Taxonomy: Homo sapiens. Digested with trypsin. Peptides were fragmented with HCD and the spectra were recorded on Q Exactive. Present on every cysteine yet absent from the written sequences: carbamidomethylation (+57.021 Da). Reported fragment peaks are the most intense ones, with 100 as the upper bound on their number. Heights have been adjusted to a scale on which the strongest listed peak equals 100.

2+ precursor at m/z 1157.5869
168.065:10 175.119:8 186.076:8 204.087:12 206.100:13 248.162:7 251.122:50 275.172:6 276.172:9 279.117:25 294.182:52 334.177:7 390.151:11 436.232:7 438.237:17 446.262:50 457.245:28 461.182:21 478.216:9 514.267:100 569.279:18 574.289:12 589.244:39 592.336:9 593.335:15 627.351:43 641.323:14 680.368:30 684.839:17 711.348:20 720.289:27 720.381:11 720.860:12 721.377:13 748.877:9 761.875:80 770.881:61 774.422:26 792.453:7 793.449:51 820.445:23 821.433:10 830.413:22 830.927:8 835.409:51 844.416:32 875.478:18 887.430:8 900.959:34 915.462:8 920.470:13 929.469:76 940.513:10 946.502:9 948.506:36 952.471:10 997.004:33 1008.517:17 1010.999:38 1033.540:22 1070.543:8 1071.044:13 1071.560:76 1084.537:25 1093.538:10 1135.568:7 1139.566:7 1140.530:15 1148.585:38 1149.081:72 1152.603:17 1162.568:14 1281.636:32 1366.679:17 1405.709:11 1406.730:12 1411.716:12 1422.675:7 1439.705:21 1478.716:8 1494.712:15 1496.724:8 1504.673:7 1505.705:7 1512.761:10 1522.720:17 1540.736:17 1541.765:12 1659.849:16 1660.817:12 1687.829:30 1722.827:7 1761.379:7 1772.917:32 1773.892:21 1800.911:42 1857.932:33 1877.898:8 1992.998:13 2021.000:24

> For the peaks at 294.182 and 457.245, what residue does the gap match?
The spacing comes out at 163.063. That corresponds to tyrosine (Y), residue mass 163.063.

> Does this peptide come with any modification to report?
No, none.

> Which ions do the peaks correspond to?
294.18  y2
457.25  y3
514.27  y4
627.35  y5
774.42  y6
875.48  y7
946.50  y8
1033.54  y9
1366.68  y12
1722.83  y15
1008.52  y17²⁺
436.23  b4
592.34  b5
721.38  b6
820.45  b7
948.51  b8
1152.60  b10
1281.64  b11
641.32  b11²⁺
684.84  b12²⁺
1439.71  b13
770.88  b14²⁺
1687.83  b15
844.42  b15²⁺
1800.91  b16
900.96  b16²⁺
1857.93  b17
929.47  b17²⁺
2021.00  b18
1011.00  b18²⁺
1084.54  b19²⁺
276.17  y2-H2O
1135.57  b10-NH3
1422.68  b13-NH3
711.35  b13-H2O²⁺
761.88  b14-H2O²⁺
835.41  b15-H2O²⁺
920.47  b17-H2O²⁺
792.45  a7
1411.72  a13
1772.92  a16
1993.00  a18
1148.59  prec-H2O²⁺
1149.08  prec-NH3²⁺
334.18  int LGY

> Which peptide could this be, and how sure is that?
AVQHREVQGFESATFLGYFK, firm

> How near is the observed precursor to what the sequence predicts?
Theory gives m/z 1157.5844; the error is then +2.2 ppm.

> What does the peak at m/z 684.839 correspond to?
The m/z 684.839 peak is b12²⁺, meaning the first 12 residues (AVQHREVQGFES), charge 2+.